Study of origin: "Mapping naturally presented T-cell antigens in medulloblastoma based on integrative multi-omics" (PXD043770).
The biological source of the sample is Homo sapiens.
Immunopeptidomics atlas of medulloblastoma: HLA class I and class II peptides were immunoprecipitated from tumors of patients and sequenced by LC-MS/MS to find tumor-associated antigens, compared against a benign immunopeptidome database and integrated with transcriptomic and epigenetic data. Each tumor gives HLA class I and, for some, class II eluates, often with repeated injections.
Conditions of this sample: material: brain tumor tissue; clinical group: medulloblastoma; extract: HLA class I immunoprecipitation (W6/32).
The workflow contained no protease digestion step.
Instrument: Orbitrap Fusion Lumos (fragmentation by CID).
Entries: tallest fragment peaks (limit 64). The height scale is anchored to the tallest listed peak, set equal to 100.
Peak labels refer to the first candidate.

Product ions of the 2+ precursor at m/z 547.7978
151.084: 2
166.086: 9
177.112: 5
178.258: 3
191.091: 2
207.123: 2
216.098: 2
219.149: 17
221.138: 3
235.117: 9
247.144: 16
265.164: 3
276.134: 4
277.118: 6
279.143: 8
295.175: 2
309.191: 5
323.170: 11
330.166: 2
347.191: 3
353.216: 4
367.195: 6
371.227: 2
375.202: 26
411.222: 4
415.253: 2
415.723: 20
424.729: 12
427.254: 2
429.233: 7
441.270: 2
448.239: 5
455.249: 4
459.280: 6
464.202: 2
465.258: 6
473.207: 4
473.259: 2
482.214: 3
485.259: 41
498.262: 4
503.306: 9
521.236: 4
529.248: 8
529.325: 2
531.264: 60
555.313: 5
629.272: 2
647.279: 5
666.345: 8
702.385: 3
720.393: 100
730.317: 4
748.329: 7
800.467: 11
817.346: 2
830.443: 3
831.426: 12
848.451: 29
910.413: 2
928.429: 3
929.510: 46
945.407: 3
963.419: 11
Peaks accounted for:
y1	166.086
a2	219.149
b2	247.144
internal FQ	276.134
y2-H2O	277.118
internal SLE	330.166
b3	375.202
y7-H2O 2+	415.723
y7 2+	424.729
b8 2+	465.258
y8 2+	498.262
internal PKSLE	555.313
y6-H2O	702.385
y6	720.393
b7	800.467
y7-H2O	830.443
y7-NH3	831.426
y7	848.451
b8	929.510
Proposed peptide: VFQPKSLEF, 99%
Calculated monoisotopic mass: 1093.5808 Da
Explained intensity: 54%
Cleavages seen: 5 of 8
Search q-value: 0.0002
Source protein: Protein prune homolog 2 (PRUNE2, Q8WUY3)
Taxon: Homo sapiens
Order not fixed by the main ion series: P4-L7